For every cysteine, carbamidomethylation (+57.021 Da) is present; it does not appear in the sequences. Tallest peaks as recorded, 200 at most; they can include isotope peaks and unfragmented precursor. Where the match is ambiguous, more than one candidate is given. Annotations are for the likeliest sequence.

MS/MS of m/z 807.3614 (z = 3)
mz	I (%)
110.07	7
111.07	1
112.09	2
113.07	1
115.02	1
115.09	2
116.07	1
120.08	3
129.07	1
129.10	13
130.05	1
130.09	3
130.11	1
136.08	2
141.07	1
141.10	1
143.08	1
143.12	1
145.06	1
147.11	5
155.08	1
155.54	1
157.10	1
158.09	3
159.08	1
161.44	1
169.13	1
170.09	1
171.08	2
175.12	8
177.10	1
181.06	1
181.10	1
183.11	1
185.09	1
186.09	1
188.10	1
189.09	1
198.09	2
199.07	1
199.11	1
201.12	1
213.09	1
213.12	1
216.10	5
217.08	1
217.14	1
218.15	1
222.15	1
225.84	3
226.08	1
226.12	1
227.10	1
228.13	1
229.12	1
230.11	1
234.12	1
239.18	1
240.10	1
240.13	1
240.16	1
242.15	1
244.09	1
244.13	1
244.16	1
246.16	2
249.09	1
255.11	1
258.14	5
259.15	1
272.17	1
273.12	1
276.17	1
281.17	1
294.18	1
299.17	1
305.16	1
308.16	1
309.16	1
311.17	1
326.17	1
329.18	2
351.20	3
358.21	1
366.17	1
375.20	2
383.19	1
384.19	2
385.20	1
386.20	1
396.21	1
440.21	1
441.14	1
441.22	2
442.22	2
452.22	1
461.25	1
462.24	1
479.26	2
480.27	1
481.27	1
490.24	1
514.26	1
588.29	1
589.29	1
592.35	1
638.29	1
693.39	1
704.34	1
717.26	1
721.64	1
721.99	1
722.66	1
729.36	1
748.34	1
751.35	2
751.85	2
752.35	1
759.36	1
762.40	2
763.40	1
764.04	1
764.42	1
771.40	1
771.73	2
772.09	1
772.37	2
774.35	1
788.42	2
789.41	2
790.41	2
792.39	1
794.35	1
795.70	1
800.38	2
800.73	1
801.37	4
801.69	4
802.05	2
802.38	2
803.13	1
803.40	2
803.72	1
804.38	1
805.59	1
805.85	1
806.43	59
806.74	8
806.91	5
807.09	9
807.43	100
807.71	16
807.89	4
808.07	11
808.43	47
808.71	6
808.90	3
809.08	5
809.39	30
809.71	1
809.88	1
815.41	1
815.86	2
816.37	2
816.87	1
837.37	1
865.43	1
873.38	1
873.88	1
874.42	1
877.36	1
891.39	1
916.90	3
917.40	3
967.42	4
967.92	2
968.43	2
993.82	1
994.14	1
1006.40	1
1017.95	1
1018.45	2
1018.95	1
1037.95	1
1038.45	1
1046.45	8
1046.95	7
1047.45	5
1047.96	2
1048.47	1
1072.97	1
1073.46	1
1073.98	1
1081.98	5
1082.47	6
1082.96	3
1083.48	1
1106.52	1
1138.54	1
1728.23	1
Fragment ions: 112.09 imm. R-NH3; 145.06 b2; 158.09 y1-NH3; 175.12 y1; 188.10 y3(2+); 230.11 int(AGT); 240.13 b3-H2O; 242.15 int(GIA); 246.16 y2; 258.14 b3; 259.15 b3 iso1; 299.17 int(GIAG); 311.17 b4-H2O; 329.18 b4; 375.20 y3; 386.20 b5; 588.29 b7; 638.29 y11(2+); 751.35 y13(2+); 751.85 y13(2+) iso1; 752.35 y13(2+) iso2; 772.37 b15(2+); 801.37 precursor-H2O(3+); 801.69 precursor-NH3(3+); 815.86 y14(2+); 873.38 y15(2+); 873.88 y15(2+) iso1; 877.36 y8; 916.90 y16(2+); 917.40 y16(2+) iso1; 967.42 y17(2+); 967.92 y17(2+) iso1; 968.43 y17(2+) iso2; 1006.40 y9; 1017.95 y18(2+); 1018.45 y18(2+) iso1; 1018.95 y18(2+) iso2; 1037.95 y19-NH3(2+); 1038.45 y19-NH3(2+) iso1; 1046.45 y19(2+); 1046.95 y19(2+) iso1; 1047.45 y19(2+) iso2; 1047.96 y19(2+) iso3; 1072.97 y20-H2O(2+); 1073.46 y20-H2O(2+) iso1; 1081.98 y20(2+)
Peptide: SGIAGTTSDEPERIEESGNDEAR, probability 99%
PTMs: none | Precursor mass error: -4.6 ppm | Share of listed intensity explained: 18% | Bonds covered: 15 of 22 | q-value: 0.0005 | Measured neutral mass: 2419.062 Da | Termini: one end was not made by the enzyme

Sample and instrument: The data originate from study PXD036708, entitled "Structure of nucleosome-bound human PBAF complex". Organism of origin: Homo sapiens. Sample details: strain: Expi293F; material: purified recombinant PBAF complex bound to acetylated nucleosome; treatment: DSS cross-linking with ADP-BeF3. Peptides were generated by digestion with trypsin. Acquisition details: instrument Q Exactive, fragmentation HCD.